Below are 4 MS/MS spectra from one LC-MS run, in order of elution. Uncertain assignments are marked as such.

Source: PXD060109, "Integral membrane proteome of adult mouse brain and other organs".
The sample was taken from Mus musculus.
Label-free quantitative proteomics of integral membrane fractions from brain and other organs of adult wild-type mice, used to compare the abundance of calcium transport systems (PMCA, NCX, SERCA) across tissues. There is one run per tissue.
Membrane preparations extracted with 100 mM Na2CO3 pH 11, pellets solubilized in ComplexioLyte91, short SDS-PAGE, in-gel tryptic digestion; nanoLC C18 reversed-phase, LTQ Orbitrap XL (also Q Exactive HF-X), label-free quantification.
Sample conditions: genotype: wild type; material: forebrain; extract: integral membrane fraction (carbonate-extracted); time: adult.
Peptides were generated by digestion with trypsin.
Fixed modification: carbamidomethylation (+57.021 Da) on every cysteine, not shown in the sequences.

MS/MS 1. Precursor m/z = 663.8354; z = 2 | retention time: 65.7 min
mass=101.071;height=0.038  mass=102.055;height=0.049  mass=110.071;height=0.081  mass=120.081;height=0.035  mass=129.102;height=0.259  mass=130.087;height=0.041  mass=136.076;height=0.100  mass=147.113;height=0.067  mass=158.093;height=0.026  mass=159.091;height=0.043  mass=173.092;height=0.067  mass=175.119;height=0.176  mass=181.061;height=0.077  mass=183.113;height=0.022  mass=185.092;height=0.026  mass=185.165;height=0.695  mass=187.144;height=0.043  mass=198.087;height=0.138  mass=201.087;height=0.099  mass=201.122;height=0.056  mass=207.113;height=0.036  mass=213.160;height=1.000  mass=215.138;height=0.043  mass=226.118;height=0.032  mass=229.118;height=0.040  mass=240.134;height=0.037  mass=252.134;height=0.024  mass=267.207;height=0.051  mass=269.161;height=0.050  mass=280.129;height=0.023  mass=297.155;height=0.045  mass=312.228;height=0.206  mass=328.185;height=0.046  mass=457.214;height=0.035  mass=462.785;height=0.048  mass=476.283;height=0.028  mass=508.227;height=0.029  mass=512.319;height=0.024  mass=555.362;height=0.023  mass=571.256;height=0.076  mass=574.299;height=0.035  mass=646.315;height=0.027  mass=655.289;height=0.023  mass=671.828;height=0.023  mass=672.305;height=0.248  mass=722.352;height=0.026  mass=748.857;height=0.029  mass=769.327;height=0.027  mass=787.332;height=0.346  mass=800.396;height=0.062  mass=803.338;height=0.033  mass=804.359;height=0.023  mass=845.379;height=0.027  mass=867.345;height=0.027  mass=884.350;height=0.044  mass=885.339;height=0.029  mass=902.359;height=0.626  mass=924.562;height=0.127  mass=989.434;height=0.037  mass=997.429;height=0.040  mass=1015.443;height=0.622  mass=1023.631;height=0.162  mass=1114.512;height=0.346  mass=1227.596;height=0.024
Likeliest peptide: VLVLDDTNH(ox)ER (moderate, 75%)
Marked peaks:
mass=101.071;height=0.038 [none]  mass=102.055;height=0.049 [imm. E]  mass=110.071;height=0.081 [imm. H]  mass=120.081;height=0.035 [none]  mass=129.102;height=0.259 [none]  mass=130.087;height=0.041 [none]  mass=136.076;height=0.100 [none]  mass=147.113;height=0.067 [none]  mass=158.093;height=0.026 [y1-NH3]  mass=159.091;height=0.043 [none]  mass=173.092;height=0.067 [none]  mass=175.119;height=0.176 [y1]  mass=181.061;height=0.077 [none]  mass=183.113;height=0.022 [none]  mass=185.092;height=0.026 [none]  mass=185.165;height=0.695 [a2]  mass=187.144;height=0.043 [none]  mass=198.087;height=0.138 [none]  mass=201.087;height=0.099 [none]  mass=201.122;height=0.056 [int. LD-CO]  mass=207.113;height=0.036 [none]  mass=213.160;height=1.000 [b2]  mass=215.138;height=0.043 [none]  mass=226.118;height=0.032 [none]  mass=229.118;height=0.040 [int. LD]  mass=240.134;height=0.037 [none]  mass=252.134;height=0.024 [none]  mass=267.207;height=0.051 [none]  mass=269.161;height=0.050 [none]  mass=280.129;height=0.023 [none]  mass=297.155;height=0.045 [none]  mass=312.228;height=0.206 [b3]  mass=328.185;height=0.046 [int. VLD]  mass=457.214;height=0.035 [y3]  mass=462.785;height=0.048 [none]  mass=476.283;height=0.028 [none]  mass=508.227;height=0.029 [y8^2]  mass=512.319;height=0.024 [none]  mass=555.362;height=0.023 [none]  mass=571.256;height=0.076 [y4]  mass=574.299;height=0.035 [none]  mass=646.315;height=0.027 [none]  mass=655.289;height=0.023 [none]  mass=671.828;height=0.023 [none]  mass=672.305;height=0.248 [y5]  mass=722.352;height=0.026 [none]  mass=748.857;height=0.029 [none]  mass=769.327;height=0.027 [y6-H2O]  mass=787.332;height=0.346 [y6]  mass=800.396;height=0.062 [none]  mass=803.338;height=0.033 [none]  mass=804.359;height=0.023 [none]  mass=845.379;height=0.027 [none]  mass=867.345;height=0.027 [none]  mass=884.350;height=0.044 [y7-H2O]  mass=885.339;height=0.029 [y7-NH3]  mass=902.359;height=0.626 [y7]  mass=924.562;height=0.127 [none]  mass=989.434;height=0.037 [none]  mass=997.429;height=0.040 [y8-H2O]  mass=1015.443;height=0.622 [y8]  mass=1023.631;height=0.162 [none]  mass=1114.512;height=0.346 [y9]  mass=1227.596;height=0.024 [y10]

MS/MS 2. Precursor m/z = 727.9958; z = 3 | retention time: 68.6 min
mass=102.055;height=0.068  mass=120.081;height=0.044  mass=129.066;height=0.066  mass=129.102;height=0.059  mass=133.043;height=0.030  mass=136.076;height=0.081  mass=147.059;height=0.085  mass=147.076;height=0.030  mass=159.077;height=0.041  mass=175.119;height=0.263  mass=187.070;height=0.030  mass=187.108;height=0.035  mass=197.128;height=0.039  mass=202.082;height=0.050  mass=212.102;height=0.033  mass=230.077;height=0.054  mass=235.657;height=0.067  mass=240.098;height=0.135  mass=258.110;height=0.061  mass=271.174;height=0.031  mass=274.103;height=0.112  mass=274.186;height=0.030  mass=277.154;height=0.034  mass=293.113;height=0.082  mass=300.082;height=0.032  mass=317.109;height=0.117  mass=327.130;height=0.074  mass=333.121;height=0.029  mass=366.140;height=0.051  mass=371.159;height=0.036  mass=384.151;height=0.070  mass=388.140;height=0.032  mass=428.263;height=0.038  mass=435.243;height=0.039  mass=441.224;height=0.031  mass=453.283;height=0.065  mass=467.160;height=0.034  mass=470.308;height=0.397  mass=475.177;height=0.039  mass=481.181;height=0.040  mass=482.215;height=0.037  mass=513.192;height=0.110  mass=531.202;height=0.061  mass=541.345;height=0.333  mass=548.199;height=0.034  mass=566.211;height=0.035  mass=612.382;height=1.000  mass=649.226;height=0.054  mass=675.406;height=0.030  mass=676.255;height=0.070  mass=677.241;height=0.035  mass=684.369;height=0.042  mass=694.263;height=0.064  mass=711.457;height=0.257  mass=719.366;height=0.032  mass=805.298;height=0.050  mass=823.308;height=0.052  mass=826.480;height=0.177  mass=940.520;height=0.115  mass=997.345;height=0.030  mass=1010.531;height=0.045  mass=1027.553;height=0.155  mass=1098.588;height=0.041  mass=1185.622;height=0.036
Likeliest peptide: EQSGEYE(me)CSASNDVAAPVVR (moderate, 80%)
Marked peaks:
mass=102.055;height=0.068 [a1]  mass=120.081;height=0.044 [none]  mass=129.066;height=0.066 [none]  mass=129.102;height=0.059 [none]  mass=133.043;height=0.030 [imm. C(cam)]  mass=136.076;height=0.081 [imm. Y]  mass=147.059;height=0.085 [none]  mass=147.076;height=0.030 [none]  mass=159.077;height=0.041 [int. SA]  mass=175.119;height=0.263 [y1]  mass=187.070;height=0.030 [int. GE]  mass=187.108;height=0.035 [none]  mass=197.128;height=0.039 [int. PV]  mass=202.082;height=0.050 [int. SN]  mass=212.102;height=0.033 [none]  mass=230.077;height=0.054 [int. ND]  mass=235.657;height=0.067 [y4^2]  mass=240.098;height=0.135 [b2-H2O]  mass=258.110;height=0.061 [b2]  mass=271.174;height=0.031 [y5^2]  mass=274.103;height=0.112 [int. SGE]  mass=274.186;height=0.030 [y2]  mass=277.154;height=0.034 [none]  mass=293.113;height=0.082 [int. EY]  mass=300.082;height=0.032 [none]  mass=317.109;height=0.117 [int. SND]  mass=327.130;height=0.074 [b3-H2O]  mass=333.121;height=0.029 [none]  mass=366.140;height=0.051 [none]  mass=371.159;height=0.036 [none]  mass=384.151;height=0.070 [b4-H2O]  mass=388.140;height=0.032 [none]  mass=428.263;height=0.038 [none]  mass=435.243;height=0.039 [none]  mass=441.224;height=0.031 [none]  mass=453.283;height=0.065 [y4-NH3]  mass=467.160;height=0.034 [int. YE(me)C]  mass=470.308;height=0.397 [y4]  mass=475.177;height=0.039 [none]  mass=481.181;height=0.040 [none]  mass=482.215;height=0.037 [none]  mass=513.192;height=0.110 [b5-H2O]  mass=531.202;height=0.061 [b5]  mass=541.345;height=0.333 [y5]  mass=548.199;height=0.034 [none]  mass=566.211;height=0.035 [none]  mass=612.382;height=1.000 [y6]  mass=649.226;height=0.054 [none]  mass=675.406;height=0.030 [none]  mass=676.255;height=0.070 [b6-H2O]  mass=677.241;height=0.035 [b6-NH3]  mass=684.369;height=0.042 [none]  mass=694.263;height=0.064 [b6]  mass=711.457;height=0.257 [y7]  mass=719.366;height=0.032 [none]  mass=805.298;height=0.050 [none]  mass=823.308;height=0.052 [none]  mass=826.480;height=0.177 [y8]  mass=940.520;height=0.115 [y9]  mass=997.345;height=0.030 [b8]  mass=1010.531;height=0.045 [y10-NH3]  mass=1027.553;height=0.155 [y10]  mass=1098.588;height=0.041 [y11]  mass=1185.622;height=0.036 [y12]

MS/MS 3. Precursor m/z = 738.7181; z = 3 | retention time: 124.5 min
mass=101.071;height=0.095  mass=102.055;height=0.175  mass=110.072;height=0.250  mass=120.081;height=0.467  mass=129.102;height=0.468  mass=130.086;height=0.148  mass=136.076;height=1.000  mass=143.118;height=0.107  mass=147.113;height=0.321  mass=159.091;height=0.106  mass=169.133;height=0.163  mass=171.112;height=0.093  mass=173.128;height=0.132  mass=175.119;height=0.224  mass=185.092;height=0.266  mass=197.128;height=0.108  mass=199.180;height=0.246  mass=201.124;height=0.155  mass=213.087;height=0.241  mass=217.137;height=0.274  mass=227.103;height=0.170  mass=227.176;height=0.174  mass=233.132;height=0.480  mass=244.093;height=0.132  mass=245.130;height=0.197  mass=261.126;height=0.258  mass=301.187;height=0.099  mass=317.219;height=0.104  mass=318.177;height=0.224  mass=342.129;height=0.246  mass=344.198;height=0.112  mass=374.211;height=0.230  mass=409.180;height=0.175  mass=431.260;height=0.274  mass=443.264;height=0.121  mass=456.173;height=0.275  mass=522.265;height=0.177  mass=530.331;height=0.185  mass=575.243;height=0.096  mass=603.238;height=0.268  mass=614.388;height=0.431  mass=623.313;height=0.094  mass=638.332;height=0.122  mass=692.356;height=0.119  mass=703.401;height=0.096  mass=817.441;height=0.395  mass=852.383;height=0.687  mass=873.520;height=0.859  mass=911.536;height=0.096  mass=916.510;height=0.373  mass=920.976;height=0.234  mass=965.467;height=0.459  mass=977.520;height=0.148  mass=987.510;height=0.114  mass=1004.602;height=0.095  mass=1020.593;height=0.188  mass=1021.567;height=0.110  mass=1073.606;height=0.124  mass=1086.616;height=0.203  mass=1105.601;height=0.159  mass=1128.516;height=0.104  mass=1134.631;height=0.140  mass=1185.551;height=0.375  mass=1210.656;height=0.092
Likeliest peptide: (fo)-VGSHITGGDIYGIVNENSLIK (weak, 50%); or VGS(fo)HITGGDIYGIVNENSLIK (very weak, 20%)
The site of the modification is ambiguous.
Marked peaks for the leading candidate:
mass=101.071;height=0.095 [none]  mass=102.055;height=0.175 [imm. E]  mass=110.072;height=0.250 [imm. H]  mass=120.081;height=0.467 [none]  mass=129.102;height=0.468 [y1-H2O]  mass=130.086;height=0.148 [y1-NH3]  mass=136.076;height=1.000 [imm. Y]  mass=143.118;height=0.107 [none]  mass=147.113;height=0.321 [y1]  mass=159.091;height=0.106 [none]  mass=169.133;height=0.163 [none]  mass=171.112;height=0.093 [none]  mass=173.128;height=0.132 [none]  mass=175.119;height=0.224 [none]  mass=185.092;height=0.266 [b2]  mass=197.128;height=0.108 [none]  mass=199.180;height=0.246 [none]  mass=201.124;height=0.155 [none]  mass=213.087;height=0.241 [none]  mass=217.137;height=0.274 [none]  mass=227.103;height=0.170 [none]  mass=227.176;height=0.174 [none]  mass=233.132;height=0.480 [none]  mass=244.093;height=0.132 [none]  mass=245.130;height=0.197 [none]  mass=261.126;height=0.258 [none]  mass=301.187;height=0.099 [none]  mass=317.219;height=0.104 [none]  mass=318.177;height=0.224 [none]  mass=342.129;height=0.246 [none]  mass=344.198;height=0.112 [none]  mass=374.211;height=0.230 [none]  mass=409.180;height=0.175 [b4]  mass=431.260;height=0.274 [none]  mass=443.264;height=0.121 [none]  mass=456.173;height=0.275 [none]  mass=522.265;height=0.177 [b5]  mass=530.331;height=0.185 [none]  mass=575.243;height=0.096 [none]  mass=603.238;height=0.268 [none]  mass=614.388;height=0.431 [none]  mass=623.313;height=0.094 [b6]  mass=638.332;height=0.122 [none]  mass=692.356;height=0.119 [none]  mass=703.401;height=0.096 [y6]  mass=817.441;height=0.395 [y7]  mass=852.383;height=0.687 [b9]  mass=873.520;height=0.859 [none]  mass=911.536;height=0.096 [none]  mass=916.510;height=0.373 [y8]  mass=920.976;height=0.234 [none]  mass=965.467;height=0.459 [b10]  mass=977.520;height=0.148 [none]  mass=987.510;height=0.114 [none]  mass=1004.602;height=0.095 [none]  mass=1020.593;height=0.188 [none]  mass=1021.567;height=0.110 [none]  mass=1073.606;height=0.124 [none]  mass=1086.616;height=0.203 [y10]  mass=1105.601;height=0.159 [none]  mass=1128.516;height=0.104 [none]  mass=1134.631;height=0.140 [none]  mass=1185.551;height=0.375 [b12]  mass=1210.656;height=0.092 [none]

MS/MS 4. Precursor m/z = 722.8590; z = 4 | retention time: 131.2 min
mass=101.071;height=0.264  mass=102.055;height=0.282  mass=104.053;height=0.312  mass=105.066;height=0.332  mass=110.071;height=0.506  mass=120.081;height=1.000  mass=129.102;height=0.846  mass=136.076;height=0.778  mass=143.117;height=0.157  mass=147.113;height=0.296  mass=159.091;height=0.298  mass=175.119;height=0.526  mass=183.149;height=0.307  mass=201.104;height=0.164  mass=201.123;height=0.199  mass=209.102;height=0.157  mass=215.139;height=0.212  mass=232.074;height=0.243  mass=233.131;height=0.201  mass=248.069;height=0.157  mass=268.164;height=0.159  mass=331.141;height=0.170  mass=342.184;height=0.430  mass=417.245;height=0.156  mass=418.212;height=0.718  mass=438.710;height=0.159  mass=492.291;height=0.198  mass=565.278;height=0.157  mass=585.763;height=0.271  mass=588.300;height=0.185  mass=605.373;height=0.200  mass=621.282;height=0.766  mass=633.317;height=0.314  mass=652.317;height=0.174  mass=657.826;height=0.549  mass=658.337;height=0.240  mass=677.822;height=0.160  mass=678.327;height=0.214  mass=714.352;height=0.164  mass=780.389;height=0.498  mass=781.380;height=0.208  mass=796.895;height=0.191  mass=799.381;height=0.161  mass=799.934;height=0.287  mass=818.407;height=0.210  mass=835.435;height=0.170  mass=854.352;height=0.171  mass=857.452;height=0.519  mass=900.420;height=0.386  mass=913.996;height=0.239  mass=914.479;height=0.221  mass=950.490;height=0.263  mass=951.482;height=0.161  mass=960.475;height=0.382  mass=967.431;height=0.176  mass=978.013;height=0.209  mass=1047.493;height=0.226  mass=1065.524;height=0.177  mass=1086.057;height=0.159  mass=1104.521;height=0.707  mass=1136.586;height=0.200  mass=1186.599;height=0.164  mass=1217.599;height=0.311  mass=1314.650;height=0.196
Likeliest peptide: HAVTVAHCMYAILQNNNGLFTDLER picked at isotope +1 (weak, 50%); or HAVTVAHCMYAILQNNN(deam)GLFTDLER (very weak, 35%)
Deamidation and a 13C precursor both add about 1 Da.
Marked peaks for the leading candidate:
mass=101.071;height=0.264 [imm. Q]  mass=102.055;height=0.282 [imm. E]  mass=104.053;height=0.312 [imm. M]  mass=105.066;height=0.332 [none]  mass=110.071;height=0.506 [imm. H]  mass=120.081;height=1.000 [imm. F]  mass=129.102;height=0.846 [none]  mass=136.076;height=0.778 [imm. Y]  mass=143.117;height=0.157 [none]  mass=147.113;height=0.296 [none]  mass=159.091;height=0.298 [none]  mass=175.119;height=0.526 [y1]  mass=183.149;height=0.307 [none]  mass=201.104;height=0.164 [none]  mass=201.123;height=0.199 [none]  mass=209.102;height=0.157 [b2]  mass=215.139;height=0.212 [none]  mass=232.074;height=0.243 [none]  mass=233.131;height=0.201 [none]  mass=248.069;height=0.157 [none]  mass=268.164;height=0.159 [none]  mass=331.141;height=0.170 [none]  mass=342.184;height=0.430 [none]  mass=417.245;height=0.156 [y3]  mass=418.212;height=0.718 [none]  mass=438.710;height=0.159 [b8^2]  mass=492.291;height=0.198 [none]  mass=565.278;height=0.157 [none]  mass=585.763;height=0.271 [b10^2]  mass=588.300;height=0.185 [none]  mass=605.373;height=0.200 [none]  mass=621.282;height=0.766 [b11^2]  mass=633.317;height=0.314 [y5]  mass=652.317;height=0.174 [none]  mass=657.826;height=0.549 [none]  mass=658.337;height=0.240 [none]  mass=677.822;height=0.160 [b12^2]  mass=678.327;height=0.214 [b12^2 13C]  mass=714.352;height=0.164 [none]  mass=780.389;height=0.498 [y6]  mass=781.380;height=0.208 [none]  mass=796.895;height=0.191 [none]  mass=799.381;height=0.161 [none]  mass=799.934;height=0.287 [none]  mass=818.407;height=0.210 [none]  mass=835.435;height=0.170 [none]  mass=854.352;height=0.171 [none]  mass=857.452;height=0.519 [none]  mass=900.420;height=0.386 [none]  mass=913.996;height=0.239 [none]  mass=914.479;height=0.221 [none]  mass=950.490;height=0.263 [y8]  mass=951.482;height=0.161 [none]  mass=960.475;height=0.382 [none]  mass=967.431;height=0.176 [none]  mass=978.013;height=0.209 [none]  mass=1047.493;height=0.226 [none]  mass=1065.524;height=0.177 [none]  mass=1086.057;height=0.159 [none]  mass=1104.521;height=0.707 [none]  mass=1136.586;height=0.200 [none]  mass=1186.599;height=0.164 [none]  mass=1217.599;height=0.311 [none]  mass=1314.650;height=0.196 [none]